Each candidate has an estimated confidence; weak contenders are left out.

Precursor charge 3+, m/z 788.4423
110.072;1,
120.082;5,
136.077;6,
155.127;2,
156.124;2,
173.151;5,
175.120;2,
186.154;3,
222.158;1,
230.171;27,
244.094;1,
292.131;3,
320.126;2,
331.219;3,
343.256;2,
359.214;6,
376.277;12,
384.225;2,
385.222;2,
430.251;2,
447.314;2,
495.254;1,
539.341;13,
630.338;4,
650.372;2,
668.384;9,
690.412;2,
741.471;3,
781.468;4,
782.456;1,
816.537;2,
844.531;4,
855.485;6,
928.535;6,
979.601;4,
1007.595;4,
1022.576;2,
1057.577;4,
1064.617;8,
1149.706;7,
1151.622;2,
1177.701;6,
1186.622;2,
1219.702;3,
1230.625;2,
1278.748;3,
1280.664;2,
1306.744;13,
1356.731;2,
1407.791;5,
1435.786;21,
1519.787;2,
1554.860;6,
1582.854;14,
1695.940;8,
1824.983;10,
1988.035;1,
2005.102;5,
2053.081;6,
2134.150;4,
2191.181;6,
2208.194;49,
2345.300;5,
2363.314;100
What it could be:
#1 [TMT6plex]-EAGK[TMT6plex]YGLEEFLEYK[TMT6plex] (almost certain, 99%)
Theoretical neutral mass: 2362.3029 Da
Precursor mass error: +0.9 ppm
Matched intensity: 72%
Backbone bonds with an ion: 12 of 13
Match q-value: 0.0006
Measured neutral mass: 2362.305 Da
Stretches of unproven order: G3-K4
Peaks accounted for: immonium F = 120.08, immonium Y = 136.08, whole tag = 230.17, a1 = 331.22, b1 = 359.21, y1 = 376.28, b2 = 430.25, y2 = 539.34, y3-H2O = 650.37, y3 = 668.38, y4 = 781.47, a4 = 816.54, b4 = 844.53, y5 = 928.54, a5 = 979.60, b5 = 1007.60, y6 = 1057.58, b6 = 1064.62, a7 = 1149.71, b7 = 1177.70, y7 = 1186.62, a8 = 1278.75, b8 = 1306.74, y9 = 1356.73, a9 = 1407.79, b9 = 1435.79, y10 = 1519.79, a10 = 1554.86, b10 = 1582.85, b11 = 1695.94, b12 = 1824.98, b13 = 1988.04, y13 = 2005.10, parent = 2363.31

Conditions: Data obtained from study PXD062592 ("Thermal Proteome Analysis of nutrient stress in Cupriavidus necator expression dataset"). Taxon: Cupriavidus necator H16. Conditions of this sample: strain: H16; material: cells. For digestion, trypsin was used. Measured on Q Exactive. Fragments with a clear isotope pattern were recalculated as singly charged ions.